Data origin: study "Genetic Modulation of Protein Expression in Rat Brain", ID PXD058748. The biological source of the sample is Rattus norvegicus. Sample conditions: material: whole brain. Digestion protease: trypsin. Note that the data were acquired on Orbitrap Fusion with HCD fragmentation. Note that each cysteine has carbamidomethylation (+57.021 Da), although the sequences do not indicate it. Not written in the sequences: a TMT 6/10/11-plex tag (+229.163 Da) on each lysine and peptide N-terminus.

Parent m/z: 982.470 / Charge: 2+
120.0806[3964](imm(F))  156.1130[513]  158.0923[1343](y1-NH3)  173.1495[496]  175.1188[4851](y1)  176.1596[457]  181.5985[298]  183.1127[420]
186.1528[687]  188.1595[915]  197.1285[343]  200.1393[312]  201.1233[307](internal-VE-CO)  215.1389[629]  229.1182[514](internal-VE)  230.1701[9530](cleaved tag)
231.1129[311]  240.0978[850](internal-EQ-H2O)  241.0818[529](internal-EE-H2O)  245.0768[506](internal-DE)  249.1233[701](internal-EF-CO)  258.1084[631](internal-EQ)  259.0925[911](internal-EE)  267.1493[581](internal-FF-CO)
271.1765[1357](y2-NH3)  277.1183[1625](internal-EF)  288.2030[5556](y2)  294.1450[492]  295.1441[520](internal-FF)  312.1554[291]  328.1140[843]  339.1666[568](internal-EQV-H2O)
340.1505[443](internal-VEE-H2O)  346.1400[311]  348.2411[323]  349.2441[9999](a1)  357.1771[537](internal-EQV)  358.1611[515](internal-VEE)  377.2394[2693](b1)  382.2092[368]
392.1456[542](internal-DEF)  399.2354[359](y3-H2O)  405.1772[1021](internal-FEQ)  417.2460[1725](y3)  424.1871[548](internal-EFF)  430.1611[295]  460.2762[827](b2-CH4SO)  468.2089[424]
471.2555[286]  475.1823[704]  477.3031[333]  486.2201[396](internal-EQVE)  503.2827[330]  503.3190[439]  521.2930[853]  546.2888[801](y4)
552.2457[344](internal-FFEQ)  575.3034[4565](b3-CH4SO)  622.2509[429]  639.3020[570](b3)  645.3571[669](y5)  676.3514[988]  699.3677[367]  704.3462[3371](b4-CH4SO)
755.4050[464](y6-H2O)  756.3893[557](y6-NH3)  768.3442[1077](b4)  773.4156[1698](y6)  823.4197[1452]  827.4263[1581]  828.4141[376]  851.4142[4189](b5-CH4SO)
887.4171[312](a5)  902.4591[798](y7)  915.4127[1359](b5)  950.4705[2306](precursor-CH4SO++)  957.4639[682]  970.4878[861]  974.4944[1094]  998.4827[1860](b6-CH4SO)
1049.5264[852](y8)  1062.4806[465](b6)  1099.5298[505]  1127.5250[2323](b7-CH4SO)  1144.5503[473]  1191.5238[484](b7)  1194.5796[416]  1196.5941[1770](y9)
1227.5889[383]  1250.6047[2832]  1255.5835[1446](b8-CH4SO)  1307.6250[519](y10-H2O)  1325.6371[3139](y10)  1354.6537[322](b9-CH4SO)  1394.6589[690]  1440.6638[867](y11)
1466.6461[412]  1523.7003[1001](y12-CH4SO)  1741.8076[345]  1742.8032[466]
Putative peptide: FM[Oxidation]DEFFEQVEEIR
Match probability: 99%
Theoretical neutral mass: 1962.9236 Da | Matched intensity: 78% | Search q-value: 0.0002 | Precursor neutral mass: 1962.925 Da